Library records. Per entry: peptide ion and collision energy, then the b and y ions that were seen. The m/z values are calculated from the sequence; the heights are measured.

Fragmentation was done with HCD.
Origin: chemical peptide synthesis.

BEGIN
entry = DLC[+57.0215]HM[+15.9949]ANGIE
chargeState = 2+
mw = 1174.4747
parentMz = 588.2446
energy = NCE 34
m/z	rel_int [%]	assignment
148.060	100.0	y1+
229.118	12.4	b2+
261.145	14.3	y2+
318.166	1.6	y3+
337.125	0.8	b5++
372.644	2.1	b6++
389.149	3.8	b3+
429.665	5.7	b7++
432.209	0.7	y4+
458.176	30.3	b8++
526.208	13.5	b4+
673.243	14.5	b5+
744.280	14.4	b6+
787.340	0.7	y7+
858.323	9.6	b7+
915.345	54.0	b8+
1028.429	4.9	b9+
END

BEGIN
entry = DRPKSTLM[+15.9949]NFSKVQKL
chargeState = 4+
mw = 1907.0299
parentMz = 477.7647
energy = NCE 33
m/z	rel_int [%]	assignment
132.102	100.0	y1+
244.166	12.0	y4++
249.145	7.6	b4++
260.197	63.4	y2+
272.135	56.2	b2+
292.661	28.1	b5++
308.213	8.0	y5++
315.832	5.9	b8+++
343.185	11.4	b6++
351.729	7.4	y6++
369.188	10.9	b3+
388.255	19.5	y3+
399.727	22.7	b7++
408.565	2.7	y10+++
425.263	12.8	y7++
442.248	10.0	y11+++
471.259	3.8	y12+++
482.285	12.0	y8++
487.324	32.8	y4+
497.283	65.7	b4+
507.601	5.7	b13+++
530.266	46.2	b9++
546.308	6.9	y14+++
550.287	10.4	b14+++
555.802	26.0	y9++
584.315	12.8	b5+
592.986	24.5	b15+++
603.800	13.6	b10++
612.344	14.9	y10++
615.419	19.5	y5+
647.316	14.7	b11++
662.868	4.4	y11++
685.363	7.5	b6+
702.451	20.5	y6+
706.384	5.9	y12++
711.364	10.9	b12++
760.898	7.3	b13++
798.447	6.5	b7+
824.927	5.6	b14++
849.519	3.2	y7+
945.482	3.0	b8+
963.562	5.3	y8+
1059.525	3.3	b9+
END

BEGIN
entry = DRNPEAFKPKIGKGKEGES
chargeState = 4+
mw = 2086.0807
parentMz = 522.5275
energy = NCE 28
m/z	rel_int [%]	assignment
106.050	56.0	y1+
272.135	6.3	b2+
306.640	21.0	b5++
342.159	6.6	b6++
367.688	8.8	y7++
386.178	56.0	b3+
396.198	12.8	y8++
419.910	6.2	y12+++
432.907	7.2	b11+++
452.740	16.9	y9++
468.933	14.0	y13+++
492.612	74.9	y14+++
494.612	34.4	b13+++
556.318	9.9	b15+++
565.314	100.0	y11++
567.977	13.6	y16+++
592.315	31.5	b10++
599.332	7.6	b16+++
606.273	25.6	y6+
612.274	64.4	b5+
629.362	32.6	y12++
648.857	9.5	b11++
661.353	49.6	b18+++
677.367	9.5	b12++
683.311	39.2	b6+
702.896	34.5	y13++
734.368	8.3	y7+
738.414	53.4	y14++
791.389	15.0	y8+
830.379	25.3	b7+
1129.621	7.6	y11+
END

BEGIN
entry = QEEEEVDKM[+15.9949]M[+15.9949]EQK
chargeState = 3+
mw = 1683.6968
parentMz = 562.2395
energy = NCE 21
m/z	rel_int [%]	assignment
147.113	8.8	y1+
258.108	14.1	b2+
275.171	10.7	y2+
276.128	0.9	y4++
349.646	3.4	y5++
387.151	2.0	b3+
404.214	2.3	y3+
413.694	17.0	y6++
471.207	68.1	y7++
516.194	1.1	b4+
520.741	86.6	y8++
585.263	100.0	y9++
645.236	1.7	b5+
649.784	72.3	y10++
698.285	4.5	y5+
714.305	76.0	y11++
744.305	0.5	b6+
769.803	3.2	b12++
778.826	11.1	y12++
826.380	0.9	y6+
859.332	1.2	b7+
941.407	0.7	y7+
1040.475	0.5	y8+
END

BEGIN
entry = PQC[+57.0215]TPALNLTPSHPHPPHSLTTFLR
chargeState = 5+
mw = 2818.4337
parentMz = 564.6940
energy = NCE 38
m/z	rel_int [%]	assignment
175.119	19.7	y1+
226.119	35.3	b2+
288.203	3.6	y2+
386.149	23.6	b3+
435.271	3.8	y3+
468.258	3.1	y12+++
487.197	63.6	b4+
487.775	24.5	y8++
513.944	4.7	y13+++
536.301	22.2	y9++
542.955	2.3	y14+++
575.306	14.0	y15+++
584.250	2.8	b5+
584.827	100.0	y10++
608.988	5.4	y16+++
637.367	18.5	y5+
653.357	7.5	y11++
655.287	41.9	b6+
701.883	16.8	y12++
750.451	11.6	y6+
768.371	6.8	b7+
770.413	3.0	y13++
813.929	7.4	y14++
837.483	27.0	y7+
862.455	20.9	y15++
882.448	4.8	b24+++
912.979	2.7	y16++
974.542	8.7	y8+
1071.595	15.9	y9+
1168.647	43.7	y10+
1305.706	3.8	y11+
1402.759	10.4	y12+
END